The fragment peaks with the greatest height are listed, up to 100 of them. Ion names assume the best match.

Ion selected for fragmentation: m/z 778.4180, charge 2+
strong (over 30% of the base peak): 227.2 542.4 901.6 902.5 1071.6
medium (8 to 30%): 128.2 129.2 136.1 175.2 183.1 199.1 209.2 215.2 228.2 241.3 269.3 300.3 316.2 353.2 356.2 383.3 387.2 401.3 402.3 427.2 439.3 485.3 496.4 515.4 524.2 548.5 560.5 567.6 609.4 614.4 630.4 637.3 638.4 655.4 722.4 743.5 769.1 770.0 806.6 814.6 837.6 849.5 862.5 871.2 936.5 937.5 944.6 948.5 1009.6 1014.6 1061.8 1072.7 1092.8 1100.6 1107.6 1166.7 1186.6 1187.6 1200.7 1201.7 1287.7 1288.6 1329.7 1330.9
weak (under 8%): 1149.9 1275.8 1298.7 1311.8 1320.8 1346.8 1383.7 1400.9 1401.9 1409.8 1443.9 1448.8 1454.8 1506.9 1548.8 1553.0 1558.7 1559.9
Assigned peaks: y1 at 175.2, y3 at 402.3, y4 at 515.4, y5 at 614.4, y6 at 743.5, y7 at 814.6, y8 at 901.6, y9 at 1014.6, y10 at 1071.6, y11 at 1200.7, y12 at 1329.7, y13 at 1400.9, b2 at 227.2, b3 at 356.2, b4 at 485.3, b5 at 542.4, b6 at 655.4, y12-H2O at 1311.8, y13-NH3 at 1383.7, b2-H2O at 209.2, b5-H2O at 524.2, b6-H2O at 637.3, a1 at 128.2, a2 at 199.1, b6-H2O 13C at 638.4, y8 13C at 902.5, y10 13C at 1072.7, y11 13C at 1201.7, y12 13C at 1330.9, y13 13C at 1401.9
Rank 1: [Acetyl]-LAEEGISAEVINLR
Reliability: 85%
Other possibilities: other (confidence 15%)
PTMs: acetylation on the N-terminus; Chemical formula: C67H114N18O24; Calculated mass: 1554.8253 Da; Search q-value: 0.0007; Measured neutral mass: 1554.821 Da

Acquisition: Origin (species): Arabidopsis thaliana. Conditions of this sample: material: seedlings; time: 10 days old. Digestion of the proteins employed trypsin. Mass spectrometer used: Orbitrap Fusion. Fragment tolerance: 0.5 m/z.